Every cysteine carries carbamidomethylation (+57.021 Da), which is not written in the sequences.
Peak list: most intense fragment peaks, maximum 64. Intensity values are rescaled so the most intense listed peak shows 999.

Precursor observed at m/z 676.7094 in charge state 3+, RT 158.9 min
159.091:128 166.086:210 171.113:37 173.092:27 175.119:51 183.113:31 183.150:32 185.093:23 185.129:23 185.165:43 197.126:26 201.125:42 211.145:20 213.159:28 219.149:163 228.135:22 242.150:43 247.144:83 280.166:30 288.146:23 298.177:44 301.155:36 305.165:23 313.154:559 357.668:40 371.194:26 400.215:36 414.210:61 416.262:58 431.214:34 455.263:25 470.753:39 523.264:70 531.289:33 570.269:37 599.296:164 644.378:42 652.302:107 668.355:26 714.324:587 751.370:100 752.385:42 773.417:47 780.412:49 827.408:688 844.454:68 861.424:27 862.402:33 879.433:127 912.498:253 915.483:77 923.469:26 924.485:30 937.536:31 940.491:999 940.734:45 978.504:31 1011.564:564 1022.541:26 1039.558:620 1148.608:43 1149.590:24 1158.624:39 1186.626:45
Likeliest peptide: AGLEPSLVLGLVQVESNFR (0.90)
Molecular formula: C91H150N24O28 | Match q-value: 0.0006 | Protein match: Lytic transglycosylase (Rmet_3099, Q1LIQ5) | Location: 104-122 | Species: Cupriavidus metallidurans | Observed mass: 2027.106 Da
Interpreted peaks: 175.119 y1; 523.264 y4; 652.302 y5; 751.370 y6; 879.433 y7; 978.504 y8; 1148.608 y10; 242.150 b3; 371.194 b4; 668.355 b7; 937.536 b10; 305.165 y2-NH3; 861.424 y7-H2O; 862.402 y7-NH3; 431.214 y7-H2O^2
Likely interfering peptide: FAPIACAGPLLAAEIDALGR/3 at m/z 676.03, with 416.262 y4; 531.289 y5; 644.378 y6; 773.417 y7; 844.454 y8

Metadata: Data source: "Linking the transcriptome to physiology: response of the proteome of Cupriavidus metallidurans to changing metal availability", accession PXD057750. The specimen is from Cupriavidus metallidurans CH34. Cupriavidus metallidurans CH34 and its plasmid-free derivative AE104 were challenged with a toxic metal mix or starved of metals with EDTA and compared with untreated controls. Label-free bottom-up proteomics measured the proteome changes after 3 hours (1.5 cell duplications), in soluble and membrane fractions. Sample details: medium: Tris-buffered mineral salt medium with sodium gluconate. Proteins were cut into peptides with trypsin. Note that the data were acquired on Orbitrap Exploris 480 with HCD fragmentation.